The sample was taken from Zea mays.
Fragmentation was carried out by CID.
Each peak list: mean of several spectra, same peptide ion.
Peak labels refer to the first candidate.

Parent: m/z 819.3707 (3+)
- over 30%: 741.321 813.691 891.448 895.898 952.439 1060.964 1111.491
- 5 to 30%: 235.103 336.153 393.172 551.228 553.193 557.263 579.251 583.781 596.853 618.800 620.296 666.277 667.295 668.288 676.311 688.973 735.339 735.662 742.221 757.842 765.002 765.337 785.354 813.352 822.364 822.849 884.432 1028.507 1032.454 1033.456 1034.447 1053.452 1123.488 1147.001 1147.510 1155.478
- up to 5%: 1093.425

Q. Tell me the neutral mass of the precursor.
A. It comes to 2455.090 Da, via (m/z − 1.00728) × 3.

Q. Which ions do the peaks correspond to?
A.
891.45: y9
1028.51: y10
618.80: y12++
676.31: y13++
757.84: y14++
822.36: y15++
895.90: y16++
952.44: y17++
1032.45: y18++
1060.96: y19++
1111.49: y20++
741.32: y20+++
1147.00: y21++
765.00: y21+++
235.10: b2
336.15: b3
393.17: b4
553.19: b5
666.28: b6
813.35: b7
1053.45: b19++
1155.48: b21++
667.30: y13-H2O++
822.85: b14-H2O++
785.35: a7
813.69: precursor-NH3+++
765.34: y21+++ isotope
1147.51: y21++ isotope

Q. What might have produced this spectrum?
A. YATGC[Carbamidomethyl]IFEYDAHHPEGSGIGFK (very strong, 99%)